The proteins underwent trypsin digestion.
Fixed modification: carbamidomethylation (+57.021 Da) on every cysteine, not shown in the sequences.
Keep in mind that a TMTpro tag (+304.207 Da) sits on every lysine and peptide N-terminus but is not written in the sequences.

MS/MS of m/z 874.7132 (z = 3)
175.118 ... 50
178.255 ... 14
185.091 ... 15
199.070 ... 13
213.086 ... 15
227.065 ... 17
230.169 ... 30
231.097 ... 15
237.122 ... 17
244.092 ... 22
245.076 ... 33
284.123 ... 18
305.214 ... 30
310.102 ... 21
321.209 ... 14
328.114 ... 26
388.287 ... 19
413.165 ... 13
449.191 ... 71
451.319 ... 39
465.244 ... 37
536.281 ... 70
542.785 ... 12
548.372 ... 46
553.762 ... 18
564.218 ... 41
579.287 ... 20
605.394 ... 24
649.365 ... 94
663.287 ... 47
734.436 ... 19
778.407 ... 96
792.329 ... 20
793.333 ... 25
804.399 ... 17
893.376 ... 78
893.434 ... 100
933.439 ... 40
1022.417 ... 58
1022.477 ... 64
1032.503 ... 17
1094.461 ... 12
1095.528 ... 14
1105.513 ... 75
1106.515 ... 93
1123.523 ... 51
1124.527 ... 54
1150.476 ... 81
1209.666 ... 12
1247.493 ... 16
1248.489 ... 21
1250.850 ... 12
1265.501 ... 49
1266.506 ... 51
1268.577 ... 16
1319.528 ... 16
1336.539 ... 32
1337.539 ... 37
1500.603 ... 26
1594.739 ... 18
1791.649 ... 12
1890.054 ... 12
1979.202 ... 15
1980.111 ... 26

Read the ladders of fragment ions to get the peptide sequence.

The neutral mass is 2621.118 Da for the 3+ precursor at m/z 874.7132.

The y series is read from the C-terminus and starts from water plus a proton (19.018):
y1 175.118: +156.100 = R
y3 449.191: +274.073 = possibly C(+57.02) + N
y4 564.218: +115.027 = D
y5 663.287: +99.069 = V
y6 792.329: +129.042 = E
y7 893.376: +101.047 = T
y8 1022.417: +129.041 = E
y? 1150.476: +128.059 = possibly Q, or A + G
y? 1265.501: +115.025 = D
y? 1336.539: +71.038 = A
Delta (MH+ - last y): 1285.59 = an unresolved gap

b series, read from the N-terminus, beginning at a proton (1.007):
b1 465.244: +464.237 = C(+57.02) with the terminal +304.21
b2 536.281: +71.037 = A
b3 649.365: +113.084 = L/I
b4 778.407: +129.042 = E
b5 893.434: +115.027 = D
b6 1022.477: +129.043 = E
b7 1123.523: +101.046 = T

The complement of y 1336.539 lies 163.07 from b 1123.523: Y

Partial sequence: CALEDETYAD(128.059 Da)ETEVD(274.073 Da)R. I and L are not distinguished.

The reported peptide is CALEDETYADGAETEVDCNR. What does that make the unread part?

GA accounts for the 128.059 gap (calc. 128.059).
C(+57.02)N accounts for the 274.073 gap (calc. 274.074).
Calculated mass 2621.118 Da; observed 2621.118 Da.

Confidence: confident
Peak identities: 175.118 = y1 +R; 449.191 = y3 +CN; 564.218 = y4 +D; 663.287 = y5 +V; 792.329 = y6 +E; 893.376 = y7 +T; 1022.417 = y8 +E; 1150.476 = y10 +GA; 1265.501 = y11 +D; 1336.539 = y12 +A; 465.244 = b1 +C; 536.281 = b2 +A; 649.365 = b3 +L; 778.407 = b4 +E; 893.434 = b5 +D; 1022.477 = b6 +E; 1123.523 = b7 +T; 1247.493 = y11-H2O; 1105.513 = b7-H2O; 1268.577 = b8-H2O; 1095.528 = a7; 213.086 = internal ET-H2O; 227.065 = internal ED-H2O; 231.097 = internal ET; 244.092 = internal ADG; 245.076 = internal ED; 305.214 = tag ion; 1106.515 = b7-H2O iso1; 1124.527 = b7 iso1; 1248.489 = y11-H2O iso1; 1266.506 = y11 iso1; 1337.539 = y12 iso1